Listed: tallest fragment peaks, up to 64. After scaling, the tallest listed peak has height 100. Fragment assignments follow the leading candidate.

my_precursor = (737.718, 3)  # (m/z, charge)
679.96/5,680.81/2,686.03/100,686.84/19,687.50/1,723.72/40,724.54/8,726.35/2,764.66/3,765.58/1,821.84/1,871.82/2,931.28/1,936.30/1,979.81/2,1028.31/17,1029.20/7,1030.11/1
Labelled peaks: 764.66 y12²⁺, 979.81 y16²⁺, 1028.31 y17²⁺ +P, 686.03 y17³⁺
ID: [Carbamyl]-LPSETIFVGC[Carbamidomethyl]EFLHHLLR
Certainty: 35%

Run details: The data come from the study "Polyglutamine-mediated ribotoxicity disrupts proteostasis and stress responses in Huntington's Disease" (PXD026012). The study's record names Homo sapiens and Mus musculus. Sample details: method: CID, ion trap MS/MS peak list (MaxQuant). Digest: trypsin. Fragments were measured at unit resolution, so match them within 0.5 m/z.